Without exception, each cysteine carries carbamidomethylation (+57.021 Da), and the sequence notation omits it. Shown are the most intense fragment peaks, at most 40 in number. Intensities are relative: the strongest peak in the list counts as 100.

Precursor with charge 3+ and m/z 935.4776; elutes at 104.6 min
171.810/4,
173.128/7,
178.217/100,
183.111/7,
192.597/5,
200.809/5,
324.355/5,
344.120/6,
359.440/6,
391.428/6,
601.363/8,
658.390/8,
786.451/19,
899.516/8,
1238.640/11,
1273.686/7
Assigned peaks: 601.363 [y5]; 658.390 [y6]; 786.451 [y7]; 899.516 [y8]; 1273.686 [y11]; 183.111 [b2-H2O]; 173.128 [a2]
Rank 1: VTEPYNDLVK[+114.0429]EELNM[+15.9949]IQGALELR
Est. probability: 0.60
Precursor neutral mass: 2803.411 Da

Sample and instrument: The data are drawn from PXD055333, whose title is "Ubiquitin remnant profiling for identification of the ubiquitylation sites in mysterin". Taxonomy: Homo sapiens. Proteolysis was carried out with trypsin. Peptides were fragmented with HCD and the spectra were recorded on Orbitrap Fusion Lumos.